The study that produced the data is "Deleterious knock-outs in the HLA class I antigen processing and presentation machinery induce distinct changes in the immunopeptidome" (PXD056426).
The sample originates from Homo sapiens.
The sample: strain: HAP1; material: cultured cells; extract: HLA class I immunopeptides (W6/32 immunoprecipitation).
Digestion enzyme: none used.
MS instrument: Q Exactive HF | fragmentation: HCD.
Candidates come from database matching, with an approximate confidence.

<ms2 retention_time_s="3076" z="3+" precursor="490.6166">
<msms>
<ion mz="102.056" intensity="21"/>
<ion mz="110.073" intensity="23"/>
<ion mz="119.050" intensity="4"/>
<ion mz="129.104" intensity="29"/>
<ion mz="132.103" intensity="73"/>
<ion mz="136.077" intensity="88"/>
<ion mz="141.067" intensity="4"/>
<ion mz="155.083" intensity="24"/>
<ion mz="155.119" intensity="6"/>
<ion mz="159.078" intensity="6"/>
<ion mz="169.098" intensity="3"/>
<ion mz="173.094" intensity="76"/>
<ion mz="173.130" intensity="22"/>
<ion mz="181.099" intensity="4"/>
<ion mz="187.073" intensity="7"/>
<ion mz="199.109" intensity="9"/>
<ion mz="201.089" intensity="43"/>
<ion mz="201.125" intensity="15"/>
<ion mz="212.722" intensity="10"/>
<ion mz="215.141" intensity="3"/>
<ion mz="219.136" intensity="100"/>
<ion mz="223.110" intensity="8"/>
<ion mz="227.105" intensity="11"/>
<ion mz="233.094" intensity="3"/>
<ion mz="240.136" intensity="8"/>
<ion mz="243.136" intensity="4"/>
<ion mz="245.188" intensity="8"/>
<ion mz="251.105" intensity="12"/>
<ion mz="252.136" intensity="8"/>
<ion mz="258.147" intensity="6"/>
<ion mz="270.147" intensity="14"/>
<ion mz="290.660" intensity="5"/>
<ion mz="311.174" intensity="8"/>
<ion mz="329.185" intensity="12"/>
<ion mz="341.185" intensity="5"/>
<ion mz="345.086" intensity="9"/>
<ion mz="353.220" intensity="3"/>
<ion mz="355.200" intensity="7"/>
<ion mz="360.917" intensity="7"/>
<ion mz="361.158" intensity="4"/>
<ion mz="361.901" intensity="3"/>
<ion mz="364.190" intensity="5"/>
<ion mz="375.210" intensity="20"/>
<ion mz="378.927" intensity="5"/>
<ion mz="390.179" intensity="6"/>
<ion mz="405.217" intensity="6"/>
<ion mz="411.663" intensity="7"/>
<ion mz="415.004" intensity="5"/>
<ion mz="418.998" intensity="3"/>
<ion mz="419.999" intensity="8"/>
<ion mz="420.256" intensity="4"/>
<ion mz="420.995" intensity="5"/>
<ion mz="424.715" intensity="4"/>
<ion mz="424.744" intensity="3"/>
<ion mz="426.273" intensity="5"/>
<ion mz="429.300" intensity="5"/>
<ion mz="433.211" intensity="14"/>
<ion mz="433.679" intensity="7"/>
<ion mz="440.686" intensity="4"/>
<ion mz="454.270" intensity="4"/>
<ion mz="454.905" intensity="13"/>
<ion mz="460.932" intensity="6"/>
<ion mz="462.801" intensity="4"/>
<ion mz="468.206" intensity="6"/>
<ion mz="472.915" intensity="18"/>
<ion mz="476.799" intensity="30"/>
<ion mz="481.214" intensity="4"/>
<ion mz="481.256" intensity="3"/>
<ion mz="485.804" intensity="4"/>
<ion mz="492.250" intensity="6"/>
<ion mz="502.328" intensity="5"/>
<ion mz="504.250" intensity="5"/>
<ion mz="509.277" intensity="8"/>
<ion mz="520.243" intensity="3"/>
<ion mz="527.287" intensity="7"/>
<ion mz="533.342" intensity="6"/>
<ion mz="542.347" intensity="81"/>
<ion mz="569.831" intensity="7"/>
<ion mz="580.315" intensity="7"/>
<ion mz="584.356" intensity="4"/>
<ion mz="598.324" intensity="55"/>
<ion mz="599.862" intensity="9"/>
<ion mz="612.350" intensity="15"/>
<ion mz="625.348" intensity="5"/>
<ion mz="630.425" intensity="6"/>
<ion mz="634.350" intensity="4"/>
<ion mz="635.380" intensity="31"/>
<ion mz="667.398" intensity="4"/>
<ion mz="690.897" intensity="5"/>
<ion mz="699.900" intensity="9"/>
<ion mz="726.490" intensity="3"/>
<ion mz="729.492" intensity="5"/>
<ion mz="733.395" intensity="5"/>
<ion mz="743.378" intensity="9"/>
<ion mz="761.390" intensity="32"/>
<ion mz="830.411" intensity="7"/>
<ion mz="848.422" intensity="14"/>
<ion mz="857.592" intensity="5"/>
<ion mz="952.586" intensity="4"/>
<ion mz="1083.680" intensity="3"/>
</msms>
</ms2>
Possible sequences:
* AEADPEKVKKELL, probability 0.99
Mods: none
Molecular formula: C65H112N16O22
Calculated mass: 1468.8137 Da
Matched intensity: 31%
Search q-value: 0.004
Source protein: Translation initiation factor IF-2, mitochondrial (MTIF2, P46199)
Location: 293-305
Precursor neutral mass: 1468.828 Da
Stretches of unproven order: P5-E6, K10-E11
Marked peaks: 542.347 is y9++, 173.094 is a2, 132.103 is y1, 201.089 is b2, 635.380 is y11++, 102.056 is imm(E), 599.862 is y10++, 699.900 is y12++, 245.188 is y2, 355.200 is int. PEK, 630.425 is y5, 533.342 is y9-H2O++, 502.328 is y4, 857.592 is y7, 690.897 is y12-H2O++, 729.492 is y6, 429.300 is y7++, 454.270 is int. PEKV, 1083.680 is y9